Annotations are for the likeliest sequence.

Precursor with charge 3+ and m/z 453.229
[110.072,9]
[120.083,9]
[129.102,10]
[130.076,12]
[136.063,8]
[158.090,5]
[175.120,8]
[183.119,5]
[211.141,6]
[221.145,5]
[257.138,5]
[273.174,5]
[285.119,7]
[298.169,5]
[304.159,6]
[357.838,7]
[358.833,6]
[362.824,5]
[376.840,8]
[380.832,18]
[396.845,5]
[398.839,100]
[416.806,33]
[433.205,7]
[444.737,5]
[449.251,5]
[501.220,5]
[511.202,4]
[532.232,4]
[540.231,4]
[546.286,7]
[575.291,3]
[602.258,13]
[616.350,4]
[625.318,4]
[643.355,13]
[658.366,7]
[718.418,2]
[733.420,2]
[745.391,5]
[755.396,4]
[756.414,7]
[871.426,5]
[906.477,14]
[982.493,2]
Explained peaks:
- 602.258: b5
- 110.072: immonium H
- 120.083: immonium F
- 175.120: y1
- 546.286: y4
- 756.414: y6
- 433.205: y3
- 304.159: y2
- 158.090: y1-NH3
Match: TTFHDLPLEER, very strong, 99%
Formula: C60H92N16O20 | Monoisotopic mass: 1356.6674 Da | Cleavages seen: 5 of 10 | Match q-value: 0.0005 | Neutral mass: 1356.665 Da

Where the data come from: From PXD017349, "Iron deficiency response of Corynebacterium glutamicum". The sample was taken from Corynebacterium glutamicum ATCC 13032. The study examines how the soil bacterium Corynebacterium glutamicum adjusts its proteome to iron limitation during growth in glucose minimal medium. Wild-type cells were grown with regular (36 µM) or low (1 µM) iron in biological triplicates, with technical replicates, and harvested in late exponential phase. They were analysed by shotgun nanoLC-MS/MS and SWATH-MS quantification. Conditions of this sample: strain: ATCC 13032; genotype: wild type; material: cells; medium: glucose minimal medium; time: late exponential phase; treatment: regular iron; dose: 36 µM iron. Digestion was done with trypsin. Which instrument? TripleTOF 6600.